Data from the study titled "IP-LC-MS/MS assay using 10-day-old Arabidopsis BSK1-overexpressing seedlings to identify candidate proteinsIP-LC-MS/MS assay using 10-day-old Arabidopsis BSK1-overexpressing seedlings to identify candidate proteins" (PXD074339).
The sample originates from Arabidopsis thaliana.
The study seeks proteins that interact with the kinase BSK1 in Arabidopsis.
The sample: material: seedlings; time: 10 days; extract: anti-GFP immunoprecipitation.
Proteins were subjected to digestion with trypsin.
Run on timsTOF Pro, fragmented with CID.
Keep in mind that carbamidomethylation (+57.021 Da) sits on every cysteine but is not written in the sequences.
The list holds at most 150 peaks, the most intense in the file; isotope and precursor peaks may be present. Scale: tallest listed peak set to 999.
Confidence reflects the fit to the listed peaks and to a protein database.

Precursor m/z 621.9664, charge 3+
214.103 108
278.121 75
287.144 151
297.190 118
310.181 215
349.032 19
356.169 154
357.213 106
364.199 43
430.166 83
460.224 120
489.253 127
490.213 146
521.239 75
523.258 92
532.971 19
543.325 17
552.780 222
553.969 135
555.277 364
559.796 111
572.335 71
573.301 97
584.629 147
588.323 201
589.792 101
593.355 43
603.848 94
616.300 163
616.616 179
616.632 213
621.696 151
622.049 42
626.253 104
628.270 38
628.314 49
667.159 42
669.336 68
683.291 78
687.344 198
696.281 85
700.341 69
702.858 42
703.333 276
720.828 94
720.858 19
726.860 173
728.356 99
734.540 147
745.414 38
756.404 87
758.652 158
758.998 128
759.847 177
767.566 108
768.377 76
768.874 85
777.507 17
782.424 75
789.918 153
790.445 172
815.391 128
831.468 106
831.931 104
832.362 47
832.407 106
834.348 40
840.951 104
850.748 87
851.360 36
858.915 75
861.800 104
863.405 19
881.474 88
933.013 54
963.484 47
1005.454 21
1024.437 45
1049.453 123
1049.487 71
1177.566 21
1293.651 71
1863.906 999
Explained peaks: 310.181 y2, 700.341 y5, 863.405 y6, 1049.453 y8, 1177.566 y9, 703.333 y11²⁺, 831.931 y13²⁺, 687.344 b6, 669.336 b6-H2O, 768.874 b13-H2O²⁺, 616.300 prec-NH3³⁺, 1863.906 prec, 616.632 prec-NH3³⁺ isotope
Peptide candidates:
- NSKEVEKGEYNEFYK 0.90
Modifications: none
Chemical formula: C83H122N20O29
Theoretical neutral mass: 1862.8687 Da
Error: +4.7 ppm
Explained intensity: 27%
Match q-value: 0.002
Neutral mass: 1862.877 Da